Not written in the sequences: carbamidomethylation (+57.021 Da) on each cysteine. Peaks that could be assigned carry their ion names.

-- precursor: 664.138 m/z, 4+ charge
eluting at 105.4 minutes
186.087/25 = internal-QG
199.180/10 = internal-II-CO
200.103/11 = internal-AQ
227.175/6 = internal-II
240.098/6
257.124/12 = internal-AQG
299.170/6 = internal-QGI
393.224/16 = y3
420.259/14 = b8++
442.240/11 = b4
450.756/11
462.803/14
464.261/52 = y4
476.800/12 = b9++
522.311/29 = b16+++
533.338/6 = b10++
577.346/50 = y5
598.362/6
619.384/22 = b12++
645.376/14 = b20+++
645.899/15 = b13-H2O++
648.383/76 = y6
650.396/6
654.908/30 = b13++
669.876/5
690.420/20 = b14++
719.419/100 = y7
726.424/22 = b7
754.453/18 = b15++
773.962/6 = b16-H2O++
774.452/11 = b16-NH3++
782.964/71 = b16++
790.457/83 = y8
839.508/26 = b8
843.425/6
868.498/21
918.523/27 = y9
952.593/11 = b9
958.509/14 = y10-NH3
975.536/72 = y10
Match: GRLDGKVIILTAAAQGIGQAAALAFAR isolated at M+1
Confidence in the match: 0.90
Lower-ranked matches: none found
Mods: none
Formula: C118H202N36O33
Calculated mass: 2651.5235 Da
Matched intensity: 92%
Backbone bonds with an ion: 18 of 26
Organism: Homo sapiens
Residues whose order the peaks leave open: G1-D4, G5-V7, T11-A12, F25-R27

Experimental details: Sample: Homo sapiens. Sample details: material: lung tissue; clinical group: lung adenocarcinoma tumor; method: nanoLC-MS/MS, Q Exactive Plus, data-dependent, label-free. For digestion, trypsin was used. The fragmentation method was HCD.